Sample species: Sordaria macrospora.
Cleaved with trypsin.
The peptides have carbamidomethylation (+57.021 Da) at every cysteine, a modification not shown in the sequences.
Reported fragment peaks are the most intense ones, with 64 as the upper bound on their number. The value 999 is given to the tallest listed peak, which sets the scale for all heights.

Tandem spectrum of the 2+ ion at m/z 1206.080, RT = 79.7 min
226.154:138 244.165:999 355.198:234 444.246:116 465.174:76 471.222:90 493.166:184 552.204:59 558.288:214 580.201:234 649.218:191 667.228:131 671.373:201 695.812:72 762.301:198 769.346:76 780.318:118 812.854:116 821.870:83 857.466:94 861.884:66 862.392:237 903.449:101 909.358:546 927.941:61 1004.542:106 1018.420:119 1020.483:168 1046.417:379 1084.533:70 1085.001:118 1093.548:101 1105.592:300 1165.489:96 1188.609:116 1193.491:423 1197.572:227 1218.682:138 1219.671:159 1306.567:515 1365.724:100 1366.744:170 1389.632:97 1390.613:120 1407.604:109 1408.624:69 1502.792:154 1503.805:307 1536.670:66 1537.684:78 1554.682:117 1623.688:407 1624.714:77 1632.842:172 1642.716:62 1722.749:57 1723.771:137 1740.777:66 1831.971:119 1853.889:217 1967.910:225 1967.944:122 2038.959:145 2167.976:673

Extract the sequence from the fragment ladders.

The neutral mass is 2410.145 Da for the 2+ precursor at m/z 1206.080.

Here is the y series, read from the C-terminus and starting from water plus a proton (19.018):
y2 244.165: +225.147 = a gap (could be K + P, in either order)
y4 444.246: +200.081 = a gap (could be A + E, in either order)
y5 558.288: +114.042 = N
y6 671.373: +113.085 = L/I
y 857.466: +186.093 = a gap (could be W, or S + V, in either order)
y 1004.542: +147.076 = F
y 1105.592: +101.050 = T
y 1218.682: +113.090 = L/I
y 1502.792: +284.110 = a gap (could be F + H, or H + M(+15.99), in either order)
Last y ion to MH+: 908.36 = a gap, left open

b series from the N-terminal end, starting value H+ (1.007):
b 493.166: +492.159 = a gap, left open
b 580.201: +87.035 = S
b 667.228: +87.027 = S
b 780.318: +113.090 = L/I
b 909.358: +129.040 = E
b 1046.417: +137.059 = H
b 1193.491: +147.074 = F
b 1306.567: +113.076 = L/I
b 1407.604: +101.037 = T
b 1554.682: +147.078 = F
b 1740.777: +186.095 = a gap (could be W, or S + V, in either order)
b 1967.910: +227.133 = a gap (could be A + R, or L/I + N, or Q + V, in either order)
b 2038.959: +71.049 = A
The whole peptide (MH+ - H2O) lies 354.18 above the last b ion, matching a gap, left open

From b 2038.959, y 244.165 and the neutral mass: 129.04 = E

These steps get as far as <492.159>SSLEHFLTF<186.095>LNAE<225.147>, leaving the gaps open. L = Leu or Ile.

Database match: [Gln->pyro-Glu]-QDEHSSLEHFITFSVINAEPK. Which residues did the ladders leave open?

492.159: [Gln->pyro-Glu]-QDEH, 492.160 by calculation
186.095: SV, 186.100 by calculation
225.147: PK, 225.148 by calculation
Peptide mass: 2410.144 Da (calculated).

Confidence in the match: very strong, 99%
Assignments: 226.154: y2-H2O | 244.165: y2 | 355.198: y3-H2O | 444.246: y4 | 465.174: a4 | 493.166: b4 | 552.204: a5 | 558.288: y5 | 580.201: b5 | 649.218: b6-H2O | 667.228: b6 | 671.373: y6 | 695.812: b12-NH3++ | 762.301: b7-H2O | 769.346: b13-NH3++ | 780.318: b7 | 812.854: b14-NH3++ | 857.466: y8 | 861.884: b15-H2O++ | 862.392: b15-NH3++ | 909.358: b8 | 1004.542: y9 | 1018.420: a9 | 1046.417: b9 | 1084.533: y19-NH3++ | 1105.592: y10 | 1165.489: a10 | 1193.491: b10 | 1197.572: p-NH3++ | 1218.682: y11 | 1306.567: b11 | 1365.724: y12 | 1389.632: b12-H2O | 1390.613: b12-NH3 | 1407.604: b12 | 1502.792: y13 | 1536.670: b13-H2O | 1537.684: b13-NH3 | 1554.682: b13 | 1623.688: b14-H2O | 1624.714: b14-NH3 | 1722.749: b15-H2O | 1723.771: b15-NH3 | 1740.777: b15 | 1831.971: y16 | 1853.889: b16 | 1967.910: b17 | 2038.959: b18 | 2167.976: b19